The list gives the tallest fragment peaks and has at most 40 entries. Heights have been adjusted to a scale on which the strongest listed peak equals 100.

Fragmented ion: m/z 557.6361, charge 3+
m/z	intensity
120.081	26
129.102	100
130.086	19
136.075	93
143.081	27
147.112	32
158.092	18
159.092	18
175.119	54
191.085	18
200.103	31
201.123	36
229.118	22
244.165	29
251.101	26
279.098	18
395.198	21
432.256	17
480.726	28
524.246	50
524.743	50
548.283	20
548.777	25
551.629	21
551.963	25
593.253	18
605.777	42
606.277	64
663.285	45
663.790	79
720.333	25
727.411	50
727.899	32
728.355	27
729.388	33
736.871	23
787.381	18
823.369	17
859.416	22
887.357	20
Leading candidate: GRAPSRDEGSLLLGSR
ID confidence: 0.60
Explained peaks:
120.081	26	unassigned
129.102	100	unassigned
130.086	19	unassigned
136.075	93	unassigned
143.081	27	unassigned
147.112	32	unassigned
158.092	18	y1-NH3
159.092	18	unassigned
175.119	54	y1
191.085	18	unassigned
200.103	31	unassigned
201.123	36	unassigned
229.118	22	unassigned
244.165	29	unassigned
251.101	26	unassigned
279.098	18	unassigned
395.198	21	unassigned
432.256	17	y4
480.726	28	unassigned
524.246	50	unassigned
524.743	50	unassigned
548.283	20	unassigned
548.777	25	unassigned
551.629	21	parent-H2O^3
551.963	25	parent-NH3^3
593.253	18	unassigned
605.777	42	unassigned
606.277	64	unassigned
663.285	45	unassigned
663.790	79	unassigned
720.333	25	unassigned
727.411	50	unassigned
727.899	32	unassigned
728.355	27	unassigned
729.388	33	y14^2
736.871	23	unassigned
787.381	18	unassigned
823.369	17	unassigned
859.416	22	unassigned
887.357	20	unassigned

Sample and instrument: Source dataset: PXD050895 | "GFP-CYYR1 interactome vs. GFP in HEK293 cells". The sample material stems from Homo sapiens. Conditions of this sample: strain: HEK293; material: cell lysate; extract: GFP-Trap affinity pull-down. The sample was digested using trypsin. How were the spectra acquired? On Q Exactive HF-X, using HCD.